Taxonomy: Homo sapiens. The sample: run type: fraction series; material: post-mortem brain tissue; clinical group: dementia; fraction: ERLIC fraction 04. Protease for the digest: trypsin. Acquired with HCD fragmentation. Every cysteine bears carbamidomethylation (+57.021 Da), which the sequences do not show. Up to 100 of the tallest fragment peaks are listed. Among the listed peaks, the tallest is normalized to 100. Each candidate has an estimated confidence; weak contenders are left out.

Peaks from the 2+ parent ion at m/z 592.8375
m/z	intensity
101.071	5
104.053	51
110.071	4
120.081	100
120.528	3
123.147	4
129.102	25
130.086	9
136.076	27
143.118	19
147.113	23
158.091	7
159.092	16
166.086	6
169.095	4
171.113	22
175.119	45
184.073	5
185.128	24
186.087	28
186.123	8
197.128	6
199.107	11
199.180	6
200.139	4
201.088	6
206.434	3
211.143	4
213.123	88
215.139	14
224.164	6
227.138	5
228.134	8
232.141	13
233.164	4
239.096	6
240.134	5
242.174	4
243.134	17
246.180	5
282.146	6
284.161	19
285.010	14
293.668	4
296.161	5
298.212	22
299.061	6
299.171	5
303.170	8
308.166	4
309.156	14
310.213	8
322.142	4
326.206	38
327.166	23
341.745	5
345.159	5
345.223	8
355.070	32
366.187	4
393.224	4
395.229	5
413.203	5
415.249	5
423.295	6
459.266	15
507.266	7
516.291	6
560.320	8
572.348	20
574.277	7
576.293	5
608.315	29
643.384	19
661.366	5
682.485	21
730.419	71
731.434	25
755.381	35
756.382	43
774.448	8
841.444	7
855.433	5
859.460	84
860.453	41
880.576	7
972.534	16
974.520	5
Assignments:
* 175.119 = y1 +R
* 232.141 = y2 +G
* 345.223 = y3 +L
* 459.266 = y4 +N
* 572.348 = y5 +L
* 643.384 = y6 +A
* 730.419 = y7 +S
* 859.460 = y8 +E
* 213.123 = b2 +(+42.01)-GL
* 326.206 = b3 +I
* 158.091 = y1-NH3
* 841.444 = y8-H2O
* 185.128 = a2
* 298.212 = a3
* 299.171 = ALN internal
Candidate: (+42.01)-GLIESALNLGR
ID confidence: 0.99
Competing matches: none
Modifications: acetylation on the N-terminus
Share of listed intensity explained: 33%
Organism: Homo sapiens
Order taken from the database: G1-L2